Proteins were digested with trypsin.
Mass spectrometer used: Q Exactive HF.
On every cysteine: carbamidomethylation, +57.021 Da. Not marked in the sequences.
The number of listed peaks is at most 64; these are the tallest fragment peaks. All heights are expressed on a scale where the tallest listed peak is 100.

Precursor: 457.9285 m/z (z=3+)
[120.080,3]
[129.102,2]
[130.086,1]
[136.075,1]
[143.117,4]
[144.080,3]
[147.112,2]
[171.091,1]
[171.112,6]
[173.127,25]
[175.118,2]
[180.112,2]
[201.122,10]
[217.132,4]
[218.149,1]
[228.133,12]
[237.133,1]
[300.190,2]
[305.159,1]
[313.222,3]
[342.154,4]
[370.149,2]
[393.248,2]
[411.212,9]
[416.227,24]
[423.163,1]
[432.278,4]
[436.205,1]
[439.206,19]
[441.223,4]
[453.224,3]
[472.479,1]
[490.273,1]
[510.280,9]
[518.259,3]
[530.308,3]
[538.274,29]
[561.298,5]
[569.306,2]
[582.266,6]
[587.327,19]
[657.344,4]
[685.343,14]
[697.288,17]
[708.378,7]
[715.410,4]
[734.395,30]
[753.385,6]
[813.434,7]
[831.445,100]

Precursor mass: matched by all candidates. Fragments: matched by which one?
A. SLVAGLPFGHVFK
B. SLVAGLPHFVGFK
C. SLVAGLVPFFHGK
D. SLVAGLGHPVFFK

Chosen: A (SLVAGLPFGHVFK). b and y ion matches: 10 for A, 6 for B, 5 for C and 5 for D.

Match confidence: 0.99
Peak labels:
120.080 immonium F
129.102 y1-H2O
130.086 y1-NH3
143.117 internal-VA-CO
147.112 y1
171.112 internal-VA
173.127 a2
201.122 b2
228.133 internal-VAG
237.133 internal-HV
300.190 b3
342.154 internal-FGH
393.248 y3
416.227 y7^2+
439.206 internal-PFGH
441.223 internal-FGHV
490.273 b10^2+
530.308 y4
538.274 internal-PFGHV
587.327 y5
685.343 internal-PFGHVF
734.395 y6
831.445 y7